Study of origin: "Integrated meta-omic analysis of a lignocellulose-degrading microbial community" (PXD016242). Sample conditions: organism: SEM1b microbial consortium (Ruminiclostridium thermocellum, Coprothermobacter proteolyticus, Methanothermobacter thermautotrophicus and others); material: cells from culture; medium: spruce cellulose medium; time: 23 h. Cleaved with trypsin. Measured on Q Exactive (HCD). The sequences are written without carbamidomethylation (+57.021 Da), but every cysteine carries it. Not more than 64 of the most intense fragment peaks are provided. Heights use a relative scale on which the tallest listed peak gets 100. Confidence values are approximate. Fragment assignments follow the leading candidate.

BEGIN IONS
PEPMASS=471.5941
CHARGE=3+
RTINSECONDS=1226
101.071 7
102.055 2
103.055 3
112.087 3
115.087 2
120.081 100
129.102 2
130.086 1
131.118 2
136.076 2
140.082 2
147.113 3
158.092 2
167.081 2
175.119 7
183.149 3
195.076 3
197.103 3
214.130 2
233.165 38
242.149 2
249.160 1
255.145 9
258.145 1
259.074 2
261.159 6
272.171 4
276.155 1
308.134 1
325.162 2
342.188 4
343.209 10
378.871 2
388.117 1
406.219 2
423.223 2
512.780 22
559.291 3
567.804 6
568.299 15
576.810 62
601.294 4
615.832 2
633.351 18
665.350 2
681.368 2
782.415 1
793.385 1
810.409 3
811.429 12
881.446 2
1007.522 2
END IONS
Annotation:
immonium F: 120.081
y10^2+: 576.810
a2: 233.165
y9^2+: 512.780
y11^2+: 633.351
y10-NH3^2+: 568.299
y7: 811.429
y3: 343.209
y2-NH3: 255.145
y1: 175.119
immonium Q: 101.071
b2: 261.159
y10-H2O^2+: 567.804
y2: 272.171
y9^3+: 342.188
y5: 601.294
immonium R-NH3: 112.087
internal GR: 214.130
immonium E: 102.055
y7^2+: 406.219
y1-NH3: 158.092
y9-NH3: 1007.522
internal LQ: 242.149
First choice: FLQGRPIEEAPR (0.99)
Elemental formula: C63H101N19O18 | Intensity explained: 85% | Backbone bonds with an ion: 8 of 11 | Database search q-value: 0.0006 | From protein: F420-non-reducing hydrogenase subunit A (mvhA, Q50783) | Protein positions: 44-55